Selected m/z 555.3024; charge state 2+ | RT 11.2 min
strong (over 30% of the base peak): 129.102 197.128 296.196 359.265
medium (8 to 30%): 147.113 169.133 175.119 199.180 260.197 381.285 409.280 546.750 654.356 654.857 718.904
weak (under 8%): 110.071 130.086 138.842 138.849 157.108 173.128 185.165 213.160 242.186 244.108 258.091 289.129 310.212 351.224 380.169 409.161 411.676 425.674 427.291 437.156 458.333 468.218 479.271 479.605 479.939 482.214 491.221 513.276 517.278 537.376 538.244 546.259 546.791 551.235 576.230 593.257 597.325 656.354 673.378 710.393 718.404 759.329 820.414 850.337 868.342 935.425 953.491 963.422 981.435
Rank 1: no reliable match

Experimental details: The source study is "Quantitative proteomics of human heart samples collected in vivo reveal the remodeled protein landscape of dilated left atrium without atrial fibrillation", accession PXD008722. Organism of origin: Homo sapiens. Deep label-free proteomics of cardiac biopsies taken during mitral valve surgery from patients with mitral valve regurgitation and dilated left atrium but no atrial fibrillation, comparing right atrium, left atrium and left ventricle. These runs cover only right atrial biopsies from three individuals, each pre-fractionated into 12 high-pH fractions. Conditions of this sample: material: right atrium biopsy; clinical group: mitral valve regurgitation; fraction: 11. The protein sample was treated with trypsin for digestion. The instrument was Q Exactive, and the fragmentation method was HCD.